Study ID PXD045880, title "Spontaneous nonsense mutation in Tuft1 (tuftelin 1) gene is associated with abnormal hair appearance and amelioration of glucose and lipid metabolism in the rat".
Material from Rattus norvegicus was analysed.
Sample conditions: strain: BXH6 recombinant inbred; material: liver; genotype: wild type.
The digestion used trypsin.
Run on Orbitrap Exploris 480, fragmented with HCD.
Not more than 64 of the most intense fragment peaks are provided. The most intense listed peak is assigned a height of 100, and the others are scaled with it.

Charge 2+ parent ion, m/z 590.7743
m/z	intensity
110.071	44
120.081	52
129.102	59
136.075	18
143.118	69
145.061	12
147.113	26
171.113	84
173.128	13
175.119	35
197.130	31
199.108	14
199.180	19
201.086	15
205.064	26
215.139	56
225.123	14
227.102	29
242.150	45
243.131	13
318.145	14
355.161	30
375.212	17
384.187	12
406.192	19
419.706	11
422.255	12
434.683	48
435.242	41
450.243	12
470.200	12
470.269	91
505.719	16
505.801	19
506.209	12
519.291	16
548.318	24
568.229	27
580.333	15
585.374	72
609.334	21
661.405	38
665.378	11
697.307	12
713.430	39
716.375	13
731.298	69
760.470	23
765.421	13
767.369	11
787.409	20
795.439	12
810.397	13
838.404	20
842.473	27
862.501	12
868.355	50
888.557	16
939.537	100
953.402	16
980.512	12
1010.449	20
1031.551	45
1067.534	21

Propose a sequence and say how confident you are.
GLAAHYC(mmts)FPR - 0.99

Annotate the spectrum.
171.113 b2+
731.298 y5+
143.118 a2+
120.081 F immonium
868.355 y6+
434.683 y6++
242.150 b3+
110.071 H immonium
175.119 y1+
568.229 y4+
136.075 Y immonium
505.719 y8++
470.200 y7++
450.243 b5+

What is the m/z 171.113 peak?
Ion: b2+. m/z: 171.113. Corresponds to the first 2 residues (GL), charge 1+.

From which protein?
AP-3 complex subunit beta (Ap3b1, A0ABK0LIE5), residues 883 to 892.